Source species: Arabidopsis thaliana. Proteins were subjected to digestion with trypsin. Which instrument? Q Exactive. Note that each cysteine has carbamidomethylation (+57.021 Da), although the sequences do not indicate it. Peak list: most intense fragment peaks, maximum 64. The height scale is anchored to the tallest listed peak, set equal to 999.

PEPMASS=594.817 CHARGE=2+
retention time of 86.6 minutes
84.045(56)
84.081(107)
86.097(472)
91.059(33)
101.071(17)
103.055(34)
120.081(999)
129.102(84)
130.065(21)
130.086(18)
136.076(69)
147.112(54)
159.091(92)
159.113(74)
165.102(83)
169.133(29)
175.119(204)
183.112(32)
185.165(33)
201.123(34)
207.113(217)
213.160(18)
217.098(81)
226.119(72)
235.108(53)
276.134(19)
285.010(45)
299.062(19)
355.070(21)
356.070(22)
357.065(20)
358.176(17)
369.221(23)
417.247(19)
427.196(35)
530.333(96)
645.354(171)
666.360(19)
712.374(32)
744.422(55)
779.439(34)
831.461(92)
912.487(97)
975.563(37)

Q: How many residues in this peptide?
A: Number of residues: 10.

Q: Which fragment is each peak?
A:
m/z 175.12: y(1) +R
m/z 417.25: y(3) +LE
m/z 530.33: y(4) +L
m/z 645.35: y(5) +D
m/z 744.42: y(6) +V
m/z 831.46: y(7) +S
m/z 358.18: b(3) +(pyro)-QVF
m/z 427.20: b(4)-18
m/z 84.05: a(1)
m/z 183.11: a(2)
m/z 207.11: internal FS-28
m/z 217.10: internal FS-18
m/z 235.11: internal FS
m/z 86.10: immonium L/I
m/z 101.07: immonium Q
m/z 120.08: immonium F

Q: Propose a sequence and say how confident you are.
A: (pyro)-QVFSVDLLER
Conf.: near certain
Alternative assignments: none found

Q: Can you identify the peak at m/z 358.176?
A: The signal at m/z 358.176 is annotated b(3): the first 3 residues (QVF), charge 1+.

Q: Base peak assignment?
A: The peak at m/z 120.081 is assigned to immonium F, which represents the immonium ion of phenylalanine.

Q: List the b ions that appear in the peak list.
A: b3.

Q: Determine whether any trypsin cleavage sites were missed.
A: Missed cleavages: none.